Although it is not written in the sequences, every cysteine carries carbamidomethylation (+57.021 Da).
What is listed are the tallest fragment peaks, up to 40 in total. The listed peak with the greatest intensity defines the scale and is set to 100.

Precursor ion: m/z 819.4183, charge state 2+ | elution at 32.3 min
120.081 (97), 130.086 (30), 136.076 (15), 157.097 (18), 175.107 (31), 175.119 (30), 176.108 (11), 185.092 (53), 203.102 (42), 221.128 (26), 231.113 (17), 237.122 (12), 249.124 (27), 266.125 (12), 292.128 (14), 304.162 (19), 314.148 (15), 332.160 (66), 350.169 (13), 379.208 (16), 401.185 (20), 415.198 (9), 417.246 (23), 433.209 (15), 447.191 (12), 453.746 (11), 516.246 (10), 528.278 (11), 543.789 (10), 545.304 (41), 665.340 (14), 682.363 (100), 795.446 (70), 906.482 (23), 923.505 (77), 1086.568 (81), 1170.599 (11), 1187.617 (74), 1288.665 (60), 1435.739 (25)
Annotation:
120.08  imm(F)
136.08  imm(Y)
175.11  a2
175.12  y1
185.09  b2-H2O
203.10  b2
221.13  internal-TF-CO
231.11  internal-TF-H2O
249.12  internal-TF
266.13  internal-HQ
292.13  internal-YQ
304.16  y2
332.16  b3-H2O
350.17  b3
379.21  internal-QLH
417.25  y3
433.21  b4-H2O
453.75  y7-NH3^2+
528.28  y4-NH3
543.79  y8^2+
545.30  y4
665.34  y5-NH3
682.36  y5
795.45  y6
906.48  y7-NH3
923.51  y7
1086.57  y8
1170.60  y9-NH3
1187.62  y9
1288.67  y10
1435.74  y11
Suggested sequence: TTFTTYQLHQLER (prob. 99%)
Mods: none; Theoretical neutral mass: 1636.8209 Da; Mass error: +0.7 ppm; Observed mass: 1636.822 Da; Stretches of unproven order: none

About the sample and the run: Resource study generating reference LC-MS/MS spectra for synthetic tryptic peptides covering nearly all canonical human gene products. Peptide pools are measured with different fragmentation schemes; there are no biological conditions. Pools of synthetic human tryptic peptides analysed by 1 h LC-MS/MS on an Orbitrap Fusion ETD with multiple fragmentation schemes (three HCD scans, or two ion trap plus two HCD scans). Sample details: run type: standard. Fragment ions were generated by HCD. These are synthetic peptides, not a digest.